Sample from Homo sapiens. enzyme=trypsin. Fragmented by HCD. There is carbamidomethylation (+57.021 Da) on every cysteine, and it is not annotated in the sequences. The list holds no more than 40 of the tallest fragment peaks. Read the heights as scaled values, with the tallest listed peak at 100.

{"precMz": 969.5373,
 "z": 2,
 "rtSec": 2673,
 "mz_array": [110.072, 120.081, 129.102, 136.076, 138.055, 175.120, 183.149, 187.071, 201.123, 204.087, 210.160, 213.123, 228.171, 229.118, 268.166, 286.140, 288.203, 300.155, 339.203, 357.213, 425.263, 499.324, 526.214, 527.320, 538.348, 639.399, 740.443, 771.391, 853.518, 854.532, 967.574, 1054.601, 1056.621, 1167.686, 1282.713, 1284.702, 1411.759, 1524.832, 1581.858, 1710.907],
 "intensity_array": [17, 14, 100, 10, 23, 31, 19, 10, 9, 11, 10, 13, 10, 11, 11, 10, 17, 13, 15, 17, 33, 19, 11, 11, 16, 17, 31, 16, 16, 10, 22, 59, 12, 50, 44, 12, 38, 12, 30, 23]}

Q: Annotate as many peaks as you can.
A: y1 at 175.120; y2 at 288.203; y3 at 425.263; y4 at 538.348; y5 at 639.399; y6 at 740.443; y8 at 967.574; y9 at 1054.601; y10 at 1167.686; y11 at 1282.713; y12 at 1411.759; y13 at 1524.832; y14 at 1581.858; y15 at 1710.907; b2 at 228.171; b3 at 357.213; b5 at 527.320; b7 at 771.391; b2-H2O at 210.160; b3-H2O at 339.203; a5 at 499.324; int EG at 187.071; int LS at 201.123; int VE at 229.118; int VEG at 286.140; int EGL at 300.155; imm. H at 110.072

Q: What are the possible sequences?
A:
- KVEGLEDLSNLTTLHLR | firm

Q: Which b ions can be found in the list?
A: b2, b3, b5 and b7.

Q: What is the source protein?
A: Leucine-rich repeat-containing protein 23 (LRRC23, Q53EV4), residues 214 to 230.

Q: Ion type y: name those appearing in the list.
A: y1, y2, y3, y4, y5, y6, y8, y9, y10, y11, y12, y13, y14 and y15.

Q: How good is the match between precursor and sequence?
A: theoretical_mz=969.5364; error=+1.0 ppm.